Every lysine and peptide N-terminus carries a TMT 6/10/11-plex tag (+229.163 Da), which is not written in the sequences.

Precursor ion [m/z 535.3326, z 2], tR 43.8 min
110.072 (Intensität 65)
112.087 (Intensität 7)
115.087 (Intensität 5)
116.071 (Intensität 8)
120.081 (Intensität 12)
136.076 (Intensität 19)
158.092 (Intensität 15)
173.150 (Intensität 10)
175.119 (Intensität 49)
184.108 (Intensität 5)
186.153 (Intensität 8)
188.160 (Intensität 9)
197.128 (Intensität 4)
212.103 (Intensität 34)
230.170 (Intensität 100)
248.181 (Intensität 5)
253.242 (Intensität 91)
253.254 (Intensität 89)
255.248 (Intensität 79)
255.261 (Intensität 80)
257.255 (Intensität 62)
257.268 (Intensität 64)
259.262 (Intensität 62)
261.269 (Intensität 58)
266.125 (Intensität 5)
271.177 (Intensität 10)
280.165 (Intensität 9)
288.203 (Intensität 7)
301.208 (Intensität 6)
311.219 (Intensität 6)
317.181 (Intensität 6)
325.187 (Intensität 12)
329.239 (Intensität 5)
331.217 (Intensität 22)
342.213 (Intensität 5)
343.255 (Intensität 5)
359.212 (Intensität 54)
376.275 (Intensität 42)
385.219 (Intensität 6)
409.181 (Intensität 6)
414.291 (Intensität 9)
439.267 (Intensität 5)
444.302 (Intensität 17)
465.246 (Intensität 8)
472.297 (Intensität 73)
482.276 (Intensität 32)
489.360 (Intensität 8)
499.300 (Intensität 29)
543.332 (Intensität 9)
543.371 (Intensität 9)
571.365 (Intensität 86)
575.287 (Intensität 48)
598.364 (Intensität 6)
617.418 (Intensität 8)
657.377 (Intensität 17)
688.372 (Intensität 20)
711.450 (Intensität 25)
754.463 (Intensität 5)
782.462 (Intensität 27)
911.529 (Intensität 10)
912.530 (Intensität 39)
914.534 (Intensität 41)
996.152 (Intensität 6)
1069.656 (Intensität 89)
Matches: {"EIVPNIR": "50%", "ELVPNLR": "50%"}
I/L variants: identical fragment masses.
Observed mass: 1068.651 Da
Matched peaks under the best match: 230.170 -> intact tag; 1069.656 -> prec; 571.365 -> b_3; 472.297 -> b_2; 359.212 -> b_1; 175.119 -> y_1; 482.276 -> y_4-NH3; 499.300 -> y_4; 782.462 -> b_5; 711.450 -> y_6; 331.217 -> a_1; 444.302 -> a_2; 158.092 -> y_1-NH3; 325.187 -> int. PNI; 271.177 -> y_2-NH3; 543.371 -> a_3; 288.203 -> y_2; 112.087 -> immonium R-NH3; 385.219 -> y_3-NH3; 598.364 -> y_5; 754.463 -> a_5

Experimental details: The sample comes from Lathyrus oleraceus subsp. oleraceus. Experimental condition: material: seed protein isolate. Proteins were digested with trypsin. Acquisition instrument: Q Exactive.